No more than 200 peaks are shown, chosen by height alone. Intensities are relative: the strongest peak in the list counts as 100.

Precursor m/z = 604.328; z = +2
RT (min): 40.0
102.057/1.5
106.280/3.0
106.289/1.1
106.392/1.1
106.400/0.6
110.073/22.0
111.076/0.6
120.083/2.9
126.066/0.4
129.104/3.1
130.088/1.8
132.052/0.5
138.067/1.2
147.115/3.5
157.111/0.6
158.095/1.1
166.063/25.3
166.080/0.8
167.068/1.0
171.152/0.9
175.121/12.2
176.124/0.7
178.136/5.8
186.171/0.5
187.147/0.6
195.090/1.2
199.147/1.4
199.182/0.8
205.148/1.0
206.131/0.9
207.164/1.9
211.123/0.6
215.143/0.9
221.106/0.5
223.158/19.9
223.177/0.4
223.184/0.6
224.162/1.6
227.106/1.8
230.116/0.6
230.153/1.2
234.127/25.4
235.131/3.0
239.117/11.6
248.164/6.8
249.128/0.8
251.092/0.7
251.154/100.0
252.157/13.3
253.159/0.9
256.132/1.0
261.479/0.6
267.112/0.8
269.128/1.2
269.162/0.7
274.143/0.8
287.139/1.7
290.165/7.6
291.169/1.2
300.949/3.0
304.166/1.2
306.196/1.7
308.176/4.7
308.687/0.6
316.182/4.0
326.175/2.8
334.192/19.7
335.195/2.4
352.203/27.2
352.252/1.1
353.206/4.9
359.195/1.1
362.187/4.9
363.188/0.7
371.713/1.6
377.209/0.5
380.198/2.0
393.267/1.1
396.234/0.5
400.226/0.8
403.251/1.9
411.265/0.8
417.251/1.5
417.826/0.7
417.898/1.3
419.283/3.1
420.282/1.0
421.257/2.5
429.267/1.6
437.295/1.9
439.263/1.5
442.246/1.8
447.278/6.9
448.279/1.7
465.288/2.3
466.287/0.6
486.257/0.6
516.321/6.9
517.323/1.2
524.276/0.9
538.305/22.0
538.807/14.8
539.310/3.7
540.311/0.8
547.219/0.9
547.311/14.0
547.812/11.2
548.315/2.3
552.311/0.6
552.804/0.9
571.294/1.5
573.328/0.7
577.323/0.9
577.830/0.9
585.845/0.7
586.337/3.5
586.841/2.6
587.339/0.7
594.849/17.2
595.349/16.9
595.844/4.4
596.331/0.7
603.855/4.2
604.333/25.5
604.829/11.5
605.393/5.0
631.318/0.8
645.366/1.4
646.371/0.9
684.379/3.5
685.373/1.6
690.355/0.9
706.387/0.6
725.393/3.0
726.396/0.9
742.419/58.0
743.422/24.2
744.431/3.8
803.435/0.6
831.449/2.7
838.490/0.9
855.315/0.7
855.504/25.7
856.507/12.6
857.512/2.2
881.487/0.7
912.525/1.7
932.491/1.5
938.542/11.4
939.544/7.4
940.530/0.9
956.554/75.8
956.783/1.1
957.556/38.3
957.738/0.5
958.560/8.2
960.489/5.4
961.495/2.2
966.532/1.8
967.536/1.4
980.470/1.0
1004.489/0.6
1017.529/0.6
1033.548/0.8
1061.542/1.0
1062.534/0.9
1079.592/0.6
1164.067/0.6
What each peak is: y1 +K (147.12), y2 +T (248.16), y3 +E (377.21), y4 +F (524.28), b4 (442.25), b5 +E (571.29), b6 +I (684.38), b7 +F (831.45), b8 +E (960.49), b9 +T (1061.54), y1-H2O (129.10), y1-NH3 (130.09), y2-H2O (230.15), y3-H2O (359.20), y9-H2O (1033.55), a8 (932.49), immonium E (102.06), immonium F (120.08), b8 iso1 (961.50)
Putative IDs:
1) RIGDEIFETK (90%)
Formula: C53H86N14O18; Matched intensity: 5%; Bonds covered: 6 of 9; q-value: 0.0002; Taxon: Carnobacterium divergens; Order not shown by the fragments: R1-D4
Looks chimeric with: LHTLPEVIER, 2+, precursor 603.85. Ions: y1 (175.12), b2 (251.15), y2 (304.17), b3 (352.20), y3 (417.25), b4 (465.29), y4 (516.32), y5 (645.37), y6 (742.42), y7 (855.50), y8 (956.55)

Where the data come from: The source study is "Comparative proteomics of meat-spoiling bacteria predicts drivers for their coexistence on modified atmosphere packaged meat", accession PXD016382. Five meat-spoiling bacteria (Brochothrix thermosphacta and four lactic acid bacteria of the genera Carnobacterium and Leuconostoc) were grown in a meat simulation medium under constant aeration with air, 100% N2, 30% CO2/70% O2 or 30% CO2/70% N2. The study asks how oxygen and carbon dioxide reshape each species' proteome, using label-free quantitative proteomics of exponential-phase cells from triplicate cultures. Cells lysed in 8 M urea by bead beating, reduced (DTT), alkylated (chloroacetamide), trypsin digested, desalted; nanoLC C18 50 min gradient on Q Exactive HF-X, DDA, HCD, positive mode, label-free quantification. The sample: material: bacterial cells; medium: meat simulation medium; time: exponential growth phase. Protease for the digest: trypsin. Instrument = Q Exactive HF-X; fragmentation = HCD.